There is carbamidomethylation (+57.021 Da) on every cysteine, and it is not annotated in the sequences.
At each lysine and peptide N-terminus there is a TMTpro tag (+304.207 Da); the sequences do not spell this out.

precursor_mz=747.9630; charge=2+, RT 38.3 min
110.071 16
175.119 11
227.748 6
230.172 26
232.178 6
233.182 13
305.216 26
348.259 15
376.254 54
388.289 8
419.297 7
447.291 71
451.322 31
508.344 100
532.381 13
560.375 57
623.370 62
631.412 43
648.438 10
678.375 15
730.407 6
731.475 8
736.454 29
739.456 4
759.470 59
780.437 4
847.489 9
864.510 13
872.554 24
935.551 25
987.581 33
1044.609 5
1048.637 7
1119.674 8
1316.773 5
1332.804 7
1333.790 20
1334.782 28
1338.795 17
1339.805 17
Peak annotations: y1 = 451.322; y6 = 935.551; y7 = 1048.637; y8 = 1119.674; b1 = 376.254; b2 = 447.291; b3 = 560.375; b8 = 1044.609; a1 = 348.259; a2 = 419.297; a3 = 532.381; precursor-NH3++ = 739.456; cleaved tag = 305.216
Leading candidate: AAIQDGLAK, highly likely
Modifications: only the fixed ones
Chemical formula: C54[13C]14H117N13[15N]4O19
Cleavages seen: 4 of 8
Protein: Secretogranin-3 (SCG3, Q8WXD2)
Organism: Homo sapiens
Order not shown by the fragments: Q4-A8

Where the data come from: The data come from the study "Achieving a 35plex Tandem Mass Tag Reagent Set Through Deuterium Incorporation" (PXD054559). Sample organism: Homo sapiens. Recorded for this sample: material: cells. Digested with trypsin. Note that fragmentation was by HCD.